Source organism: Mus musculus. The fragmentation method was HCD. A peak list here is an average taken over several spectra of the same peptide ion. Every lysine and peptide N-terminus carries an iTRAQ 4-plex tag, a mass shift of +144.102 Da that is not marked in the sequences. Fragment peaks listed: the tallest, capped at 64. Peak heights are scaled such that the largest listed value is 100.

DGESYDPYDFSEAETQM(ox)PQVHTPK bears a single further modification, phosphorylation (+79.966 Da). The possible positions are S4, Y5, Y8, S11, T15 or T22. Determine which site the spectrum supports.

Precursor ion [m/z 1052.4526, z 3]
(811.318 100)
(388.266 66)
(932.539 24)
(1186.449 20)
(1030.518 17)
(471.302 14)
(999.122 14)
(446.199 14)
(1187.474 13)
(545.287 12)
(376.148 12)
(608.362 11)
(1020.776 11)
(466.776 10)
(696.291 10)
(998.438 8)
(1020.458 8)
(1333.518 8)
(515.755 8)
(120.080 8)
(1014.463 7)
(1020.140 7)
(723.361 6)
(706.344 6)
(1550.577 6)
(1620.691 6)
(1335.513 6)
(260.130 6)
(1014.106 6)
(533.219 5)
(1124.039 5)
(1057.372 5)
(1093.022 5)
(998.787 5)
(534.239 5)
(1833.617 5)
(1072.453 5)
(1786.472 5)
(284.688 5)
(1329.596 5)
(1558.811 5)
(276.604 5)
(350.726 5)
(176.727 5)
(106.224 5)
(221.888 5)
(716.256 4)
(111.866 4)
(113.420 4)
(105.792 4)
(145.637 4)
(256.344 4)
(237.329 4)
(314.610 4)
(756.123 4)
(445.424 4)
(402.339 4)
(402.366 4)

y_7++ at 515.755, y_4 at 706.344 and y_7 at 1030.518 can be matched with the modification on T22, but not with it on T15. y_7++ at 515.755, y_4 at 706.344 and y_7 at 1030.518 can be explained by T22 but not by S11. Checked against y_7 at 1030.518, b_9 at 1186.449 and b_10 at 1333.518: T22 fits, no fit for Y8. The modified site is T22, giving DGESYDPYDFSEAETQM(ox)PQVHT(ph)PK.

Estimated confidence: confident
Ion assignments:
  811.32 b_6
  388.27 y_2
  932.54 y_7-H3PO4
  1186.45 b_9
  1030.52 y_7
  471.30 y_3-H3PO4
  446.20 b_3
  376.15 int(YDP)
  608.36 y_4-H3PO4
  466.78 y_7-H3PO4++
  696.29 b_5
  1333.52 b_10
  515.76 y_7++
  120.08 imm F
  706.34 y_4
  1620.69 b_13
  1335.51 b_22-H3PO4++
  260.13 b_1
  533.22 b_4
  1124.04 y_18-H3PO4++